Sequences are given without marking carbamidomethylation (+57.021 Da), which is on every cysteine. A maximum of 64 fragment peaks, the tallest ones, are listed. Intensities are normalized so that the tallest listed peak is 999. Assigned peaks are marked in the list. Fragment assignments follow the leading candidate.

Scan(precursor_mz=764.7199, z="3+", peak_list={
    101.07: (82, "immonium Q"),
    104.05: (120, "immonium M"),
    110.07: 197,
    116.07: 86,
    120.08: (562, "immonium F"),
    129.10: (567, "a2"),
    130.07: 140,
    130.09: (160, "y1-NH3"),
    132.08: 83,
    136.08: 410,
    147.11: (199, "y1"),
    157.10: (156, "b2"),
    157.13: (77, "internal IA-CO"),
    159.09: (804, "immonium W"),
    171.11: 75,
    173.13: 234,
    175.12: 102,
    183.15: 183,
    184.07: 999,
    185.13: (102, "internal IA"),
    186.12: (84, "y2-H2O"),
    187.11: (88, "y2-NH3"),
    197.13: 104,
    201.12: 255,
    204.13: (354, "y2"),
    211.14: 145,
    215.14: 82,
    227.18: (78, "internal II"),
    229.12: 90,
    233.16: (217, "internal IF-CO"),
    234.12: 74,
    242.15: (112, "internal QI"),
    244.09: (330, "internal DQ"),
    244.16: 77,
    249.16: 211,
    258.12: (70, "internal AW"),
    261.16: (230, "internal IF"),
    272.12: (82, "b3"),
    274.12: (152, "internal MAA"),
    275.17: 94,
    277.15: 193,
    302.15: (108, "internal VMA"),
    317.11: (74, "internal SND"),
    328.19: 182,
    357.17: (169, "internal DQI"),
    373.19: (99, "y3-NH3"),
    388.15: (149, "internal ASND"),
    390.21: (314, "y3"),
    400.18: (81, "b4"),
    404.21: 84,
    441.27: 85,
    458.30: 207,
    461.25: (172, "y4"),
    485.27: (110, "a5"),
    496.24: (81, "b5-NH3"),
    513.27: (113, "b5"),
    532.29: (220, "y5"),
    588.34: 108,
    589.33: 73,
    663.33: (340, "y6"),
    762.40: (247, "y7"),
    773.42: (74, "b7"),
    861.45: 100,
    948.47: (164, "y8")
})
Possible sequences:
* GVDQIIFIASNDAWVMAAWGK, probability 99%
Molecular formula: C106H158N26O29S | Explained intensity: 60% | Bond coverage: 13 of 20 | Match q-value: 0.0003 | Protein: Thioredoxin peroxidase (NCU03151, Q7SDU1) | Residues: 79-99 | Organism: Neurospora crassa | Observed mass: 2291.138 Da | Residues whose order the peaks leave open: G1-V2, I6-F7, I8-A13

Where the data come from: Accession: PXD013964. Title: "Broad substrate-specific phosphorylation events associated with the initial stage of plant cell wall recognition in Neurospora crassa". Material from Neurospora crassa was analysed. Sample conditions: strain: FGSC 2489; genotype: wild type; medium: Vogel's salts, pre-grown on 2% sucrose; treatment: glucomannodextrins; dose: 2 mM; time: 2 minute. The proteins underwent trypsin digestion. The instrument was Q Exactive.